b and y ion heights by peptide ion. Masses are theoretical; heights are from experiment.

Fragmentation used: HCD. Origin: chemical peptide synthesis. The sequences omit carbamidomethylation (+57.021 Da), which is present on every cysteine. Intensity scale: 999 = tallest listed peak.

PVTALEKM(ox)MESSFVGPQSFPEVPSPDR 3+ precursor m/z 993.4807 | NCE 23
(175.119 71) <y1>
(197.128 50) <b2>
(298.176 77) <b3>
(369.213 69) <b4>
(387.199 89) <y3>
(448.727 104) <y8²⁺>
(482.297 58) <b5>
(522.261 70) <y9²⁺>
(571.283 647) <y5>
(611.340 75) <b6>
(660.812 35) <b12²⁺>
(670.352 122) <y6>
(678.333 307) <y12²⁺>
(706.844 281) <y13²⁺>
(734.347 52) <b13²⁺>
(756.378 80) <y14²⁺>
(783.881 87) <b14²⁺>
(799.394 66) <y7>
(812.391 64) <b15²⁺>
(896.447 999) <y8>
(924.947 46) <b17²⁺>
(968.463 79) <b18²⁺>
(981.466 59) <y18²⁺>
(1041.997 84) <b19²⁺>
(1043.516 196) <y9>
(1130.548 161) <y10>
(1204.579 64) <b22²⁺>
(1355.659 160) <y12>
(1412.680 260) <y13>
(1467.686 61) <b13>
(1566.754 132) <b14>
(1623.776 106) <b15>

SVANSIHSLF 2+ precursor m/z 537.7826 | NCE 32
(166.086 352) <y1>
(187.108 999) <b2>
(258.145 115) <b3>
(279.170 19) <y2>
(355.185 9) <b7²⁺>
(372.188 18) <b4>
(398.701 19) <b8²⁺>
(409.214 10) <y7²⁺>
(444.732 7) <y8²⁺>
(459.220 19) <b5>
(503.261 459) <y4>
(572.304 4) <b6>
(616.345 56) <y5>
(703.377 90) <y6>
(709.363 29) <b7>
(796.395 55) <b8>
(817.420 129) <y7>
(888.457 492) <y8>
(909.479 24) <b9>
(987.526 5) <y9>

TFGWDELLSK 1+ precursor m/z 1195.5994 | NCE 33
(147.113 245) <y1>
(234.145 988) <y2>
(249.123 644) <b2>
(306.145 733) <b3>
(347.229 705) <y3>
(460.313 999) <y4>
(492.224 264) <b4>
(589.356 768) <y5>
(607.251 570) <b5>
(704.383 564) <y6>
(736.294 567) <b6>
(849.378 402) <b7>
(947.483 479) <y8>

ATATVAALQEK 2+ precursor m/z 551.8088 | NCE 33
(147.113 65) <y1>
(173.092 402) <b2>
(244.129 30) <b3>
(276.155 145) <y2>
(345.177 107) <b4>
(379.724 10) <y7²⁺>
(404.214 215) <y3>
(444.245 21) <b5>
(515.282 9) <b6>
(517.298 278) <y4>
(586.320 6) <b7>
(588.335 396) <y5>
(659.372 999) <y6>
(758.441 406) <y7>
(859.488 307) <y8>
(930.525 261) <y9>
(1031.573 11) <y10>

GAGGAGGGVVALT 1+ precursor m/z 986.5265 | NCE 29
(186.087 17) <b3>
(233.150 50) <y2>
(243.109 88) <b4>
(304.187 15) <y3>
(314.146 179) <b5>
(403.255 33) <y4>
(485.210 307) <b8>
(502.324 14) <y5>
(584.279 999) <b9>
(616.366 26) <y7>
(673.388 37) <y8>
(683.347 923) <b10>
(754.384 870) <b11>
(801.446 15) <y10>
(858.468 45) <y11>
(867.468 539) <b12>

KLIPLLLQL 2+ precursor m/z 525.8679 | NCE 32
(132.102 199) <y1>
(242.186 36) <b2>
(260.160 199) <y2>
(283.207 8) <b5²⁺>
(339.749 21) <b6²⁺>
(355.270 475) <b3>
(373.245 61) <y3>
(396.291 14) <b7²⁺>
(452.323 43) <b4>
(486.329 15) <y4>
(565.407 379) <b5>
(678.491 999) <b6>
(696.465 206) <y6>
(791.575 413) <b7>
(919.634 126) <b8>

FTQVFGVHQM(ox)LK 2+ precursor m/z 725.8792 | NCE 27
(147.113 541) <y1>
(249.123 300) <b2>
(377.182 680) <b3>
(476.250 501) <b4>
(601.821 567) <y10²⁺>
(652.345 293) <y11²⁺>
(672.350 634) <y5>
(828.440 602) <y7>
(916.468 220) <b8>
(975.508 999) <y8>
(1074.576 743) <y9>
(1304.646 257) <b11>